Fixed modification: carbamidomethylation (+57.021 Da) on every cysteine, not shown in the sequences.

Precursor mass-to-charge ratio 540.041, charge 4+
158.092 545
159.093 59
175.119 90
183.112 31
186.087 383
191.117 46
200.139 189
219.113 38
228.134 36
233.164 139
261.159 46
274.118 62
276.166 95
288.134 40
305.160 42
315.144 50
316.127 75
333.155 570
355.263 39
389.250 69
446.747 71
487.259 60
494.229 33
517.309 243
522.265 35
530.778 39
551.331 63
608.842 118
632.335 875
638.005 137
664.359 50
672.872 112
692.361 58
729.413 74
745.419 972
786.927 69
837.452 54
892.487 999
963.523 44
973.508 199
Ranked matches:
* NIQGATDLQDFVGKLERPR | 90%
PTMs: none | Monoisotopic mass: 2156.1338 Da | Intensity explained: 20% | Cleavages seen: 8 of 18 | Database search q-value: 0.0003 | Observed mass: 2156.135 Da | Order taken from the database: N1-I2, Q3-A5, F11-P18
Marked peaks: 158.092 y(1)-17, 175.119 y(1), 200.139 a(2), 228.134 b(2), 551.331 y(9)^2+, 608.842 y(10)^2+, 664.359 y(11)-17^2+, 672.872 y(11)^2+, 729.413 y(12)^2+, 786.927 y(13)^2+, 837.452 y(14)^2+

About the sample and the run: Sample details: organism: Synechococcus; treatment: uninfected. Enzyme used for proteolysis: trypsin. The spectra come from Q Exactive, and fragmentation was by HCD.